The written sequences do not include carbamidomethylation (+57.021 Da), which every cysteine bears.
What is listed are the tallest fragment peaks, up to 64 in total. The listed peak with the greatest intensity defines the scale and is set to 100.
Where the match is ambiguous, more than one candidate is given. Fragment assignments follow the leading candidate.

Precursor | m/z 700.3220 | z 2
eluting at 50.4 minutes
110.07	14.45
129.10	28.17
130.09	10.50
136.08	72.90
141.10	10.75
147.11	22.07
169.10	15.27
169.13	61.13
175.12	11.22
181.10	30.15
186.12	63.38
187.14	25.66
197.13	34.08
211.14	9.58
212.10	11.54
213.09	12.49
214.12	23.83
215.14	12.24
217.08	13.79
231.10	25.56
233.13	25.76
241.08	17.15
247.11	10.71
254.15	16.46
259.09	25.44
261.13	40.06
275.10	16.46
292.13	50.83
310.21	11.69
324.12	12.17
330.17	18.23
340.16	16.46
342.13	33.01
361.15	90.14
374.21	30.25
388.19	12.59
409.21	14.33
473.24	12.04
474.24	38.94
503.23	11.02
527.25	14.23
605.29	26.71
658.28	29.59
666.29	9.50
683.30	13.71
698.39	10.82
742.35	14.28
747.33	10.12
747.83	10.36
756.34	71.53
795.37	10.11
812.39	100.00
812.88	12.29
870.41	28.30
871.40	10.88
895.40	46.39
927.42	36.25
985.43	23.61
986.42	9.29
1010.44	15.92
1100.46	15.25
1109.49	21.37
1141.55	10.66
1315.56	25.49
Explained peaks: 147.11 y1 +K; 473.24 y3 +YY; 812.39 y6 +PNQ; 1141.55 y9 +TLD; 259.09 b2 +EE; 129.10 y1-H2O; 130.09 y1-NH3; 795.37 y6-NH3; 241.08 b2-H2O; 342.13 b3-H2O; 231.10 a2; 330.17 int. TLD; 340.16 int. PNQ; 503.23 int. PNQY; 666.29 int. PNQYY; 136.08 immonium Y
Candidate peptides:
  EETLDPNQYYK (likely)
Precursor neutral mass: 1398.629 Da

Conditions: Source organism: Mus musculus. Conditions of this sample: strain: C57BL/6; material: jejunum enterocytes. Proteolysis was carried out with trypsin. Dissociation method: HCD.